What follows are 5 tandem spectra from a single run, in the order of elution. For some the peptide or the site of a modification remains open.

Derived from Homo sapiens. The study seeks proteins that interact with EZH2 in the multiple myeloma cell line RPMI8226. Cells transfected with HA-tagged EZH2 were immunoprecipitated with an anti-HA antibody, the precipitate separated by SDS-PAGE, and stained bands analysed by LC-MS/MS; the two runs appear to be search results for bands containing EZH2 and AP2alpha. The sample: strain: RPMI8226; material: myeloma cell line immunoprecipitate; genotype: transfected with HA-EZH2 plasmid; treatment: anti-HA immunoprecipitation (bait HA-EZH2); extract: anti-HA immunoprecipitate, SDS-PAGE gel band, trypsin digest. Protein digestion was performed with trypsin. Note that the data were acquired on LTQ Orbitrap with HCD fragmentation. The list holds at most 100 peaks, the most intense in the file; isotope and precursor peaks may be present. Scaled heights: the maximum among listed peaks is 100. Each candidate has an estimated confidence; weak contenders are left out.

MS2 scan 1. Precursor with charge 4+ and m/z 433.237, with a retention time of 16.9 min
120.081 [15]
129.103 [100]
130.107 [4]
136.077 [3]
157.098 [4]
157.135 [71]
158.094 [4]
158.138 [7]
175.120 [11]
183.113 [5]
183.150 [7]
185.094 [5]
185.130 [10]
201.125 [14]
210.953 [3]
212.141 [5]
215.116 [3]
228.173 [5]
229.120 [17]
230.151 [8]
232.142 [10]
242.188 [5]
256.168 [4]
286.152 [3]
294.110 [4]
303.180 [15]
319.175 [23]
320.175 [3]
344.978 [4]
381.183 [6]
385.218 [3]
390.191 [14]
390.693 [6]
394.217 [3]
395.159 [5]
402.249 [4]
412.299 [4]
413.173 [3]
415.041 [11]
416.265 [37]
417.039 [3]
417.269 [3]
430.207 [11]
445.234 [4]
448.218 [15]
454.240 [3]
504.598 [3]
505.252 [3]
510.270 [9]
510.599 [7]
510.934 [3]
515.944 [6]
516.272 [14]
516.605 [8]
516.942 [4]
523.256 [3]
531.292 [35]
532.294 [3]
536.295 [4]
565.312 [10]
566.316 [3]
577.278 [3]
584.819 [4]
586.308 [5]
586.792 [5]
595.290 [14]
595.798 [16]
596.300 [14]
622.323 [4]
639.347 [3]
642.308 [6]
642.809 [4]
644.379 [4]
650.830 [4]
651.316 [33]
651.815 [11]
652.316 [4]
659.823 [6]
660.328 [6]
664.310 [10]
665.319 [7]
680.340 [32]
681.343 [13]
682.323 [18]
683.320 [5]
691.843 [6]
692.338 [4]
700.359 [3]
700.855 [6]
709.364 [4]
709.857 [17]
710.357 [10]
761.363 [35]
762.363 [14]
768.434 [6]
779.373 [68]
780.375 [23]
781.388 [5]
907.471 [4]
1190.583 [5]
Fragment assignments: 175.120 = y1 +R, 232.142 = y2 +G, 319.175 = y3 +S, 448.218 = y4 +E, 595.290 = y5 +F, 682.323 = y6 +S, 779.373 = y7 +P, 390.191 = y7++, 907.471 = y8 +K, 454.240 = y8++, 659.823 = y12++, 709.364 = y13++ +V, 515.944 = y14+++ +K, 185.130 = b2 +AI, 412.299 = b4 +KV, 158.094 = y1-NH3, 215.116 = y2-NH3, 430.207 = y4-H2O, 577.278 = y5-H2O, 664.310 = y6-H2O, 761.363 = y7-H2O, 381.183 = y7-H2O++, 445.234 = y8-H2O++, 586.308 = y11-H2O++, 586.792 = y11-NH3++, 650.830 = y12-H2O++, 651.316 = y12-NH3++, 700.359 = y13-H2O++, 700.855 = y13-NH3++, 157.135 = a2, 157.098 = internal PS-CO, 185.094 = internal PS, 201.125 = internal VE-CO, 212.141 = internal T[-18.0106]K, 228.173 = internal KV, 229.120 = internal VE, 242.188 = internal IK, 120.081 = imm. F, 158.138 = a2 isotope, 320.175 = y3 isotope, 390.693 = y7++ isotope, 651.815 = y12-NH3++ isotope, 652.316 = y12-NH3++ 2nd isotope, 660.328 = y12++ isotope, 665.319 = y6-H2O isotope, 683.320 = y6 isotope, 762.363 = y7-H2O isotope, 780.375 = y7 isotope
Assignment: AIKVEQAT[-18.0106]KPSFESGR
How sure: fairly confident
Other contenders: nothing close

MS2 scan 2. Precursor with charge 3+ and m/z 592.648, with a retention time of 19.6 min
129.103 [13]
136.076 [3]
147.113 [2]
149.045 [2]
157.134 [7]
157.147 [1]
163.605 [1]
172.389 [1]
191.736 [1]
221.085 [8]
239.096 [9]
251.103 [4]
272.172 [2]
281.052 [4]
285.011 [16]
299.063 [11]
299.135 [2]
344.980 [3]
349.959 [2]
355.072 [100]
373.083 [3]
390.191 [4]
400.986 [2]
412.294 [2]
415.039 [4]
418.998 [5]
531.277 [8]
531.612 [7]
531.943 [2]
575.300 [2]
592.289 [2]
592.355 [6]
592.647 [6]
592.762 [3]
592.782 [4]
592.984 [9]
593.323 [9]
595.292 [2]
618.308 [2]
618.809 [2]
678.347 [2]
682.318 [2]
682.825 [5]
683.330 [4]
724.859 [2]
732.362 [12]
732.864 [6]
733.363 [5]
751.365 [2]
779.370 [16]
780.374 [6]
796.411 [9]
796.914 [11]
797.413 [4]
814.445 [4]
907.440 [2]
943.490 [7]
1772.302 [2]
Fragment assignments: 595.292 = y5, 682.318 = y6 +S, 779.370 = y7 +P, 390.191 = y7++, 618.308 = y11++, 682.825 = y12++ +E, 732.362 = y13++ +V, 796.411 = y14++ +K, 531.277 = y14+++, 412.294 = b4, 157.134 = a2, 592.647 = precursor+++, 531.612 = y14+++ isotope, 531.943 = y14+++ 2nd isotope, 592.984 = precursor+++ isotope, 593.323 = precursor+++ 2nd isotope, 618.809 = y11++ isotope, 683.330 = y12++ isotope, 732.864 = y13++ isotope, 733.363 = y13++ 2nd isotope, 780.374 = y7 isotope, 796.914 = y14++ isotope, 797.413 = y14++ 2nd isotope
Assignment: AIKVEQAT[+27.9949]KPSFESGR
How sure: tentative
Other contenders: nothing close

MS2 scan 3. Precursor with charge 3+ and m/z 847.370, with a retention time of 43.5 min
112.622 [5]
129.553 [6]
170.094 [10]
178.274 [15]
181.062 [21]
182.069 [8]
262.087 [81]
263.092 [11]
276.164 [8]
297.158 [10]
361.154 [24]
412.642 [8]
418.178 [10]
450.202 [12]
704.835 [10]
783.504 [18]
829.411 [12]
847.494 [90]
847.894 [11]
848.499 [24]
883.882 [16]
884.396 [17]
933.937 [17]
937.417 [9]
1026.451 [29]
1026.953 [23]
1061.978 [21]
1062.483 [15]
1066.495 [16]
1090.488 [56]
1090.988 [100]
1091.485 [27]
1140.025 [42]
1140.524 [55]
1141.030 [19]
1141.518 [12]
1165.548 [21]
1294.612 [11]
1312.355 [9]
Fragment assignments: 450.202 = y3 +C[+57.0215]E[+14.0157]K, 937.417 = y7, 1066.495 = y8 +E, 1165.548 = y9 +V, 1294.612 = y10 +E, 883.882 = y14++, 1026.451 = y17++ +GEV, 1061.978 = y18++ +A, 1090.488 = y19++ +G, 1140.025 = y20++ +V, 262.087 = b2 +NM[+15.9949], 361.154 = b3 +V, 418.178 = b4 +G, 297.158 = b3-CH4SO, 263.092 = b2 isotope, 1026.953 = y17++ isotope, 1062.483 = y18++ isotope, 1090.988 = y19++ isotope, 1091.485 = y19++ 2nd isotope, 1140.524 = y20++ isotope, 1141.030 = y20++ 2nd isotope
Assignment: NM[+15.9949]VGAGEVDEDLEVETKEEC[+57.0215]E[+14.0157]K
How sure: doubtful
Other contenders: nothing close

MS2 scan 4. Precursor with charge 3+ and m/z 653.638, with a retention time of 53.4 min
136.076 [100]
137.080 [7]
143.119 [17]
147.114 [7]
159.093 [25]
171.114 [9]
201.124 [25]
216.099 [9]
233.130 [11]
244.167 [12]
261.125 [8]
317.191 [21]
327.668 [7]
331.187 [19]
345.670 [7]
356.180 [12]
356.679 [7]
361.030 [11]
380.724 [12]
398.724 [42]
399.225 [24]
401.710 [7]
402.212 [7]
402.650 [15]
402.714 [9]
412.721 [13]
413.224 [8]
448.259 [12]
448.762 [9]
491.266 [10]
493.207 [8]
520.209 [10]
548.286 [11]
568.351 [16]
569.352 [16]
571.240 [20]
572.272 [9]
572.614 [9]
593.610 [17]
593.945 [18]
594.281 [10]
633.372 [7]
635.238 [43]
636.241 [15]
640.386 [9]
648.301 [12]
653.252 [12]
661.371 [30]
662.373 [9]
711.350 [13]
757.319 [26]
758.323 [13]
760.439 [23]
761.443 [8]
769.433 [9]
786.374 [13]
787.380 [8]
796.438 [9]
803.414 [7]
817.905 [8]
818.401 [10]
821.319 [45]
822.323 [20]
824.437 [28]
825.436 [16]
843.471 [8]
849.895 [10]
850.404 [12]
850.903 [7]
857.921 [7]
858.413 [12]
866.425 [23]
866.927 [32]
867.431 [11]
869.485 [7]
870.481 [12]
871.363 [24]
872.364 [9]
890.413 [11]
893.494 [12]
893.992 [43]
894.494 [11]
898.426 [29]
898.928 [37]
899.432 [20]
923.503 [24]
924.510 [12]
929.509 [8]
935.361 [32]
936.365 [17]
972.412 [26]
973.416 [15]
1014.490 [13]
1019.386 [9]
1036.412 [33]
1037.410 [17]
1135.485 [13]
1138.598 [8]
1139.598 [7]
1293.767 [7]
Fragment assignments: 147.114 = y1 +K, 520.209 = y4 +D[-18.0106]M[+15.9949]E, 635.238 = y5 +D, 821.319 = y6 +W, 935.361 = y7 +N, 1036.412 = y8 +T, 849.895 = y14++, 898.426 = y15++ +P, 261.125 = b2 +YP, 923.503 = b8, 1138.598 = b10 +TN, 571.240 = y5-CH4SO, 757.319 = y6-CH4SO, 402.650 = y6-NH3++, 871.363 = y7-CH4SO, 972.412 = y8-CH4SO, 1019.386 = y8-NH3, 817.905 = y14-CH4SO++, 866.425 = y15-CH4SO++, 711.350 = b12-H2O++, 233.130 = a2, 136.076 = imm. Y, 159.093 = imm. W, 137.080 = imm. Y isotope, 636.241 = y5 isotope, 758.323 = y6-CH4SO isotope, 818.401 = y14-CH4SO++ isotope, 822.323 = y6 isotope, 850.404 = y14++ isotope, 850.903 = y14++ 2nd isotope, 866.927 = y15-CH4SO++ isotope, 867.431 = y15-CH4SO++ 2nd isotope, 872.364 = y7-CH4SO isotope, 898.928 = y15++ isotope, 899.432 = y15++ 2nd isotope, 924.510 = b8 isotope, 936.365 = y7 isotope, 973.416 = y8-CH4SO isotope, 1037.410 = y8 isotope, 1139.598 = b10 isotope
Assignment: YPIEHGIITNWDD[-18.0106]M[+15.9949]EK
How sure: tentative
Other contenders: YPIEHGIITNWD[-18.0106]DM[+15.9949]EK (doubtful); YPIEHGIITNWDDM[+15.9949]E[-18.0106]K (doubtful)

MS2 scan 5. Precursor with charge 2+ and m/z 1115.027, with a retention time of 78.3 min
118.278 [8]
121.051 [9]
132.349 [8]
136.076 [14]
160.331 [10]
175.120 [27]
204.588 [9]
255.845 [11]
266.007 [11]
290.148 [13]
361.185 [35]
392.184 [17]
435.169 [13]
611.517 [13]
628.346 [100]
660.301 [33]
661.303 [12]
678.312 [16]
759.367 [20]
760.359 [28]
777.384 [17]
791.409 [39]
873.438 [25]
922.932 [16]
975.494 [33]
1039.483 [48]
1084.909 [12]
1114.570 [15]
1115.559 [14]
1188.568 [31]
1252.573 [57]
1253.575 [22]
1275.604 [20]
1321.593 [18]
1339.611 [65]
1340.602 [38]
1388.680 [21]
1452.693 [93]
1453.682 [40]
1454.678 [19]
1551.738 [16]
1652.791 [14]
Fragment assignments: 175.120 = y1 +R, 290.148 = y2 +D, 361.185 = y3 +A, 628.346 = y6 +PGI, 791.409 = y7 +Y, 1252.573 = y12, 1339.611 = y13 +S, 1452.693 = y14 +L, 1551.738 = y15 +V, 1652.791 = y16 +T, 392.184 = b3 +DLY, 678.312 = b6 +ANT, 777.384 = b7 +V, 1321.593 = y13-H2O, 660.301 = b6-H2O, 759.367 = b7-H2O, 760.359 = b7-NH3, 873.438 = b8-NH3, 1188.568 = b12-H2O, 136.076 = imm. Y, 661.303 = b6-H2O isotope, 1253.575 = y12 isotope
Assignment: DLYANTVLSGGS[+27.9949]TMYPGIADR
How sure: tentative
Other contenders: DLYANTVLSGGST[+27.9949]MYPGIADR (doubtful)